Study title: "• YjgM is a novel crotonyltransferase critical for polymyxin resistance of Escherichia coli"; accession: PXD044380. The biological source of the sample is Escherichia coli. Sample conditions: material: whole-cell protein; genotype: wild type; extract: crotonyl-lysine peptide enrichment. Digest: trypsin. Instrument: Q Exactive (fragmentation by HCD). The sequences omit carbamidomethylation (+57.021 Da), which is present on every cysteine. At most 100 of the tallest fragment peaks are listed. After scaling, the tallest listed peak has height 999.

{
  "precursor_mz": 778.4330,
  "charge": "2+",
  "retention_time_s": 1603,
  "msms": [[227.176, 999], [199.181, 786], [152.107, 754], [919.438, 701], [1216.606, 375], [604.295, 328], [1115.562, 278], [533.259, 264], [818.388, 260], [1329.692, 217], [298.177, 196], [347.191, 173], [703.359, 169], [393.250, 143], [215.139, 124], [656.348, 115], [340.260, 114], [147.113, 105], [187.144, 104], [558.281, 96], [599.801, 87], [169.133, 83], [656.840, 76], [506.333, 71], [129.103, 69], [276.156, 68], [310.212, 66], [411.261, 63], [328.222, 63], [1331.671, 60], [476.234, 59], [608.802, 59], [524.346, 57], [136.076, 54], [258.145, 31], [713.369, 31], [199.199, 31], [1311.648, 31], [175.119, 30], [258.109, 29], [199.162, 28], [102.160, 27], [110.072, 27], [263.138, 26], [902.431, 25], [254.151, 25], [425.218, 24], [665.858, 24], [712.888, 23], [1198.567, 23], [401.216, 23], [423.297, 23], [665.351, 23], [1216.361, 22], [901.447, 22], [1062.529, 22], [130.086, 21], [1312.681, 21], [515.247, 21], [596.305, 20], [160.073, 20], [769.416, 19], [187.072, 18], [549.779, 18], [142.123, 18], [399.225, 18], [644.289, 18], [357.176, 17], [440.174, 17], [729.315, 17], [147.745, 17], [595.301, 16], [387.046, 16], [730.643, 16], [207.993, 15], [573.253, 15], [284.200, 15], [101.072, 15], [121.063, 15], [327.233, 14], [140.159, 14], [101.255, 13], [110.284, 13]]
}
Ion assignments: 147.11 y1 +K, 276.16 y2 +E, 347.19 y3 +A, 476.23 y4 +E, 533.26 y5 +G, 604.30 y6 +A, 703.36 y7 +V, 818.39 y8 +D, 919.44 y9 +T, 1115.56 y10 +K[Crotonyl], 558.28 y10²⁺, 1216.61 y11 +T, 608.80 y11²⁺, 1329.69 y12 +L, 665.35 y12²⁺, 227.18 b2 +IL, 340.26 b3 +L, 129.10 y1-H2O, 130.09 y1-NH3, 258.15 y2-H2O, 515.25 y5-H2O, 549.78 y10-NH3²⁺, 599.80 y11-H2O²⁺, 1312.68 y12-NH3, 656.35 y12-H2O²⁺, 656.84 y12-NH3²⁺, 712.89 y13-H2O²⁺, 713.37 y13-NH3²⁺, 423.30 b4-H2O, 199.18 a2, 769.42 precursor-H2O²⁺, 187.07 int GE, 187.14 int LT-CO, 215.14 int LT, 258.11 int AGE, 298.18 int TK[Crotonyl], 310.21 int LLT-H2O, 328.22 int LLT, 357.18 int VAGE, 393.25 int LTK[Crotonyl]-H2O, 399.23 int TK[Crotonyl]T, 411.26 int LTK[Crotonyl], 524.35 int LLTK[Crotonyl], 665.86 y12²⁺ M+1
Putative peptide: ILLTK[Crotonyl]TDVAGEAEK
Confidence: near certain, 99%
Competing matches: n/a
Modifications: crotonylation on K5
Calculated mass: 1554.8505 Da
Precursor error: +0.6 ppm
Bonds covered: 12 of 13
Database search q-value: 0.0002
Precursor neutral mass: 1554.851 Da
Order taken from the database: none